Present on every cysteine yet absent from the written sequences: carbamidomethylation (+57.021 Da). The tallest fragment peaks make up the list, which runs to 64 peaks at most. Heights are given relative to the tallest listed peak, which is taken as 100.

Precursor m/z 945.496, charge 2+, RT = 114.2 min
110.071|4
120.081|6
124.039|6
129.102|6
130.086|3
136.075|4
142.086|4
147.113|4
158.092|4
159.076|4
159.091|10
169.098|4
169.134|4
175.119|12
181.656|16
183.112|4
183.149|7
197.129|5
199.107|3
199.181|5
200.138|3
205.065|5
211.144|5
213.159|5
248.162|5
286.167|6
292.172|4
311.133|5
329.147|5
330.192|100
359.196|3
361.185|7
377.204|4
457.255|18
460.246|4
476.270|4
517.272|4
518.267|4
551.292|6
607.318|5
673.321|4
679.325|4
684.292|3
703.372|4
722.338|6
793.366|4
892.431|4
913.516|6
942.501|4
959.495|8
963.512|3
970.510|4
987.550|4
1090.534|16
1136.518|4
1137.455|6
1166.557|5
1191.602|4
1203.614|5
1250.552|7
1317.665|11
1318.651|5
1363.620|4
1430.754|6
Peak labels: y1 at 175.119, y3 at 361.185, y7 at 703.372, y9 at 959.495, y10 at 1090.534, y11 at 1203.614, y12 at 1317.665, b2 at 159.076, b5 at 460.246, b14 at 1430.754, y1-NH3 at 158.092, b4-H2O at 329.147
Peptide call: SASTLLNLMQQATAVADR, 0.99
Modifications: none; Molecular formula: C78H136N24O28S; Bonds covered: 10 of 17; Measured neutral mass: 1888.977 Da; Order not fixed by the main ion series: S1-A2, S3-L5, A12-A14, A16-D17
Probably mixed in: GM[Oxidation]WTMTELMADMVETK, 2+, precursor 945.41. Ions: y1 at 147.113, b2 at 205.065, y2 at 248.162, y3 at 377.204, y4 at 476.270, y5 at 607.318, y6 at 722.338

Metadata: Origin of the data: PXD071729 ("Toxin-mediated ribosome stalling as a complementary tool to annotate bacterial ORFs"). The sample comes from Mycobacterium tuberculosis H37Rv. Digestion of the proteins employed trypsin. The spectra were recorded on Orbitrap Eclipse.